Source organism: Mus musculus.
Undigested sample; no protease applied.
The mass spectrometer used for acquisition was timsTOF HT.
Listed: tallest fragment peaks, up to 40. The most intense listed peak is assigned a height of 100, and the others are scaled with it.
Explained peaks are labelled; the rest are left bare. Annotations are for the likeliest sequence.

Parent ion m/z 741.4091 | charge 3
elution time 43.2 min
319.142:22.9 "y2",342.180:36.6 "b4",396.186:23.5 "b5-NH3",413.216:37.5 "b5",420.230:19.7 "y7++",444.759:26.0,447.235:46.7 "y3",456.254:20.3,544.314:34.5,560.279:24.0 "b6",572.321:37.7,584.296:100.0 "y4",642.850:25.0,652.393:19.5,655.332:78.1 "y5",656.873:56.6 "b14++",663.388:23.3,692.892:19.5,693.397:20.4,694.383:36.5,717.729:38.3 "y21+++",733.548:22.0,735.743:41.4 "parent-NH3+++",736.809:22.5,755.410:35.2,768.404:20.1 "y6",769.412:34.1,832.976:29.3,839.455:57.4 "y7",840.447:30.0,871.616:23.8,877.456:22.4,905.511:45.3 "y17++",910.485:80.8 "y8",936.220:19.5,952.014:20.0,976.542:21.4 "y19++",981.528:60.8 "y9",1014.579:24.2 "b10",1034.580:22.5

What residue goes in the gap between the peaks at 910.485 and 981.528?
The match is alanine (A): gap 71.043, residue mass 71.037.

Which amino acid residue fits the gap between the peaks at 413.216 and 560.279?
Observed difference: 147.063. Matching residue: phenylalanine (F). Residue mass: 147.068.

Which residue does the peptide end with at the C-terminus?
Histidine, symbol H.

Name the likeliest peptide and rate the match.
AAQAAFQKVVAGVAAALAHKYH
Confidence in the match: very strong, 99%